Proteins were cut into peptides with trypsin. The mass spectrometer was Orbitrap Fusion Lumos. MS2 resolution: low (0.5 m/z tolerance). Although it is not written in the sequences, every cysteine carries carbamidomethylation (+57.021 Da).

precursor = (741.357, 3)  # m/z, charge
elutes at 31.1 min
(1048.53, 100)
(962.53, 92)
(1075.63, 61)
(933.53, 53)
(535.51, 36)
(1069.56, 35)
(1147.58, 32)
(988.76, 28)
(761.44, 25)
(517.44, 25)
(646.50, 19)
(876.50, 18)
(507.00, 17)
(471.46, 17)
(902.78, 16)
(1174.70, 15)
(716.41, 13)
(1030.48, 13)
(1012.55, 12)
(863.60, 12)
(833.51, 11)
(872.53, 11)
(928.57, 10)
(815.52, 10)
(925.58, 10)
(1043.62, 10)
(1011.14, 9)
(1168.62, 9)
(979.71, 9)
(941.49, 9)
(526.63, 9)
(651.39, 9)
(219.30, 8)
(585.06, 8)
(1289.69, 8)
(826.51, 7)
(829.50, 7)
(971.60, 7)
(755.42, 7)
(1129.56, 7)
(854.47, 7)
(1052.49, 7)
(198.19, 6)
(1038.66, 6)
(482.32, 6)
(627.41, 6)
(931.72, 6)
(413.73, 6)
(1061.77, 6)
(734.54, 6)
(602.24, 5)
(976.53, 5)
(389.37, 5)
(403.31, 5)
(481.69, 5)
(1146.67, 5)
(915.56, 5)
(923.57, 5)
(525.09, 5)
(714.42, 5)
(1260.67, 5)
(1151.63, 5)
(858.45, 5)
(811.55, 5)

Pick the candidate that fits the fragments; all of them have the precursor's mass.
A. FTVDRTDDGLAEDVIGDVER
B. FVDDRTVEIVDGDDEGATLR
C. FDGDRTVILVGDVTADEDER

The answer is FVDDRTVEIVDGDDEGATLR, option B.

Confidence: 99%
Marked peaks: a2 (219.30), y3 (389.37), y5 (517.44), y10(2+) (525.09), y6 (646.50), b6-18 (716.41), b6 (734.54), y7 (761.44), b7-18 (815.52), b7 (833.51), y8-18 (858.45), y8 (876.50), y9-18 (915.56), y9 (933.53), b8 (962.53), y18-18(2+) (979.71), y18(2+) (988.76), y10-18 (1030.48), y10 (1048.53), b9 (1075.63), y11-18 (1129.56), y11 (1147.58), b10 (1174.70), y12 (1260.67), b11 (1289.69)